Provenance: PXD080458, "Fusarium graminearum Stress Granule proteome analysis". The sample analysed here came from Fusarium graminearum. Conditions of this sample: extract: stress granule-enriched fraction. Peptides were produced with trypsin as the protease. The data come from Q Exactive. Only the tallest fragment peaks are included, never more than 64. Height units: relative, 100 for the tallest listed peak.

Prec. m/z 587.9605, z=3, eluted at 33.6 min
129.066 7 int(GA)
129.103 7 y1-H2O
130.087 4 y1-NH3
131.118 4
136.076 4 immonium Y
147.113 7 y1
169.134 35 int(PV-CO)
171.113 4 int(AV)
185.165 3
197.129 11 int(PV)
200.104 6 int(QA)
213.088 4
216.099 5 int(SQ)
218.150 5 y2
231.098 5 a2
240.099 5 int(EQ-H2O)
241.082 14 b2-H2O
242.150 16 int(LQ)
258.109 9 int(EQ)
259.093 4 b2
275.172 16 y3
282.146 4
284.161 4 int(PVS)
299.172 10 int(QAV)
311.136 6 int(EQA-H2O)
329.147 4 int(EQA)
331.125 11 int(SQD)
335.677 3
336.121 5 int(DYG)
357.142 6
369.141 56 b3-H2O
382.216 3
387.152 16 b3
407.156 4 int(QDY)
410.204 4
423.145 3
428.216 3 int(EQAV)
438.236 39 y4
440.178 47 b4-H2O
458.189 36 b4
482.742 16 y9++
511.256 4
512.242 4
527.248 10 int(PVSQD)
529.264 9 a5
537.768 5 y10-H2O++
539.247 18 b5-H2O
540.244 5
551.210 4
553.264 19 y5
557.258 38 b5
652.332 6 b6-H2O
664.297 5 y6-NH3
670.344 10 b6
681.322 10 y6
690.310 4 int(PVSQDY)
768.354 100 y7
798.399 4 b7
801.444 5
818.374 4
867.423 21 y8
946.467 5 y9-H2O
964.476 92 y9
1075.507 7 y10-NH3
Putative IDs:
* EEQAVLQPVSQDYGAK | 99%
PTMs: none; Formula: C76H120N20O28; Error: +0.9 ppm; Cleavages seen: 14 of 15; Protein: 40S ribosomal protein S3 (FUG_LOCUS465452, A0A2H3HTA7); Protein's organism: Gibberella zeae